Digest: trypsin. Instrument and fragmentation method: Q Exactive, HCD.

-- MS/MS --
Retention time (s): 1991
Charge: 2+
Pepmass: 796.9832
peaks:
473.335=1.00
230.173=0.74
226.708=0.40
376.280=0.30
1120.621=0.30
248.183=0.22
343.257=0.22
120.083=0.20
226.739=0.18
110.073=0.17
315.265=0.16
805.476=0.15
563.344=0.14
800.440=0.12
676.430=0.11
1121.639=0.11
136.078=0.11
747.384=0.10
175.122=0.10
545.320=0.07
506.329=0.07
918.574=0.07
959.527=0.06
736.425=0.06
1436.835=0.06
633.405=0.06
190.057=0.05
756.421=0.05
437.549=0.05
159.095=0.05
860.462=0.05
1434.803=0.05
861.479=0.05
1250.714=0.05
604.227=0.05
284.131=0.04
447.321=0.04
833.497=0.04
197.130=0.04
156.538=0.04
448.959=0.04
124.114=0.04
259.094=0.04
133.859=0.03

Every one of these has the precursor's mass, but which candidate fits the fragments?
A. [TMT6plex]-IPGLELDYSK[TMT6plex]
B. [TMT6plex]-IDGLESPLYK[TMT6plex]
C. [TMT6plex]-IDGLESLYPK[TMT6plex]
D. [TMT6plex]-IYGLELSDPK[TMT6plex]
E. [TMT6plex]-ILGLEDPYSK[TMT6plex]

Candidate D, [TMT6plex]-IYGLELSDPK[TMT6plex]. Matched b and y ions per candidate: 3 for A, 3 for B, 5 for C, 10 for D and 3 for E.

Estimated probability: 99%
Identified fragments: immonium Y at 136.078; intact tag at 230.173; a1 at 315.265; b1 at 343.257; y1 at 376.280; y2 at 473.335; b2 at 506.329; b3 at 563.344; b4 at 676.430; b5 at 805.476; b6 at 918.574; b8 at 1120.621; b8+i at 1121.639; y9 at 1250.714